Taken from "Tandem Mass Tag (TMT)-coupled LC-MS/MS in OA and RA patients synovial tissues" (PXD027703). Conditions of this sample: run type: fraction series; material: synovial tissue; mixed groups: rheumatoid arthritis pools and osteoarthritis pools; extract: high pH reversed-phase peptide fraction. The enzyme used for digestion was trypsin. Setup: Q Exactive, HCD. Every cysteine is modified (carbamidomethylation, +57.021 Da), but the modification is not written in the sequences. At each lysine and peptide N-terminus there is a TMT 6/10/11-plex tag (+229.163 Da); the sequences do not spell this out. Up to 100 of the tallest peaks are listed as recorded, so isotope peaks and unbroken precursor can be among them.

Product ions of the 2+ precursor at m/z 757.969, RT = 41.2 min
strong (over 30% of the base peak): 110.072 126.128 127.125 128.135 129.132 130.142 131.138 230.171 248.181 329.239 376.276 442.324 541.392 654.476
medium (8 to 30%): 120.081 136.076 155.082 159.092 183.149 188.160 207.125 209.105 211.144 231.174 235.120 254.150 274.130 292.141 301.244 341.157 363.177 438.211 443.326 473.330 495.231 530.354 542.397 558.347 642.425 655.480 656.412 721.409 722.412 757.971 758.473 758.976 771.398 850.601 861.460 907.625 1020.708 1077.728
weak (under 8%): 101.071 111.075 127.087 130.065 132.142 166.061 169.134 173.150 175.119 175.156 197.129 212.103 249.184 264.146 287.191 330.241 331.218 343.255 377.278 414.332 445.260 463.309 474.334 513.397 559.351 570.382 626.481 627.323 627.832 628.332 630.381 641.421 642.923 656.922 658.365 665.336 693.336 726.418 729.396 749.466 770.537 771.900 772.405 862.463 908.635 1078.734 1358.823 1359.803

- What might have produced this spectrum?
  VIVIPVGIGPHAN [99%]

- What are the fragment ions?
  y3 at 341.157, y4 at 438.211, y5 at 495.231, y7 at 665.336, y9 at 861.460, b1 at 329.239, b2 at 442.324, b3 at 541.392, b4 at 654.476, b6 at 850.601, b7 at 907.625, b8 at 1020.708, b9 at 1077.728, a1 at 301.244, a2 at 414.332, a3 at 513.397, a4 at 626.481, precursor²⁺ at 757.971, GP-CO internal at 127.087, GP internal at 155.082, PV-CO internal at 169.134, IP-CO internal at 183.149, PV internal at 197.129, PH-CO internal at 207.125, HA internal at 209.105, IP internal at 211.144, PH internal at 235.120, PVG internal at 254.150, GPH internal at 292.141, GPHA internal at 363.177, H immonium at 110.072, tag ion at 230.171, reporter ion at 126.128, reporter ion at 127.125, reporter ion at 128.135, reporter ion at 129.132, reporter ion at 130.142, reporter ion at 131.138, H immonium+i at 111.075, reporter ion+i at 132.142, tag ion+i at 231.174, b1+i at 330.241, b2+i at 443.326, b3+i at 542.397, b4+i at 655.480, y9+i at 862.463, b7+i at 908.635, b9+i at 1078.734

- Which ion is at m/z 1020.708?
  Assignment for m/z 1020.708: b8, i.e. the first 8 residues (VIVIPVGI), charge 1+.

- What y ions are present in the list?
  y3, y4, y5, y7 and y9.